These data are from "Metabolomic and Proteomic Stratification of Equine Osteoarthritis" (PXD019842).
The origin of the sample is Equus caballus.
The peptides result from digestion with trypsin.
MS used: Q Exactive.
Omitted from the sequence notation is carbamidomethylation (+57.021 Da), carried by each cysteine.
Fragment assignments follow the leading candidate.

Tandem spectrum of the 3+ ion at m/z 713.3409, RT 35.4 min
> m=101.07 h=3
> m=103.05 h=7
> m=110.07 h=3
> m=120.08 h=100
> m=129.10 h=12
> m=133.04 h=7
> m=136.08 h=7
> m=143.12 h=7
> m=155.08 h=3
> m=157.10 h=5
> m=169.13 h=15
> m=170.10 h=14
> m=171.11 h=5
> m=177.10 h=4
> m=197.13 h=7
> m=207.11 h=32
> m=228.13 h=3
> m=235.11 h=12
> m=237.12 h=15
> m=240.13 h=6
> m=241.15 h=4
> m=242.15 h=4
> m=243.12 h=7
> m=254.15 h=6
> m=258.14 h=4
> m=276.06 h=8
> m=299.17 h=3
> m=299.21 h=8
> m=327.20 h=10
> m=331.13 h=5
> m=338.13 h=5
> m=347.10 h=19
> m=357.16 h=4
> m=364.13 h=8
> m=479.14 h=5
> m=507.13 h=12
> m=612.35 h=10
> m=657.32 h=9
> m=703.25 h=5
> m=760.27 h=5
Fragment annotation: y2 +FA 237.12; b2 +CD 276.06; b3 +A 347.10; b4 +C 507.13; b6 +PV 703.25; b7 +G 760.27; a1 133.04; a4 479.14; VG-CO internal 129.10; GI-CO internal 143.12; GP internal 155.08; VG internal 157.10; PV-CO internal 169.13; GI internal 171.11; PV internal 197.13; FS-CO internal 207.11; FS internal 235.11; GIS-H2O internal 240.13; LQ internal 242.15; PVG internal 254.15; GIS internal 258.14; LQG internal 299.17; GVGI internal 327.20; CPV internal 357.16; Q immonium 101.07; F immonium 120.08
Candidates:
1) CDACPVGFSGPVLQGVGISFA: fairly high
Molecular formula: C94H144N24O29S2
Calculated mass: 2136.9972 Da
Precursor error: +1.7 ppm
Bonds covered: 6 of 20
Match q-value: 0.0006
Protein match: Thrombospondin-4 (THBS4, F7E0P3)
Residues: 350-370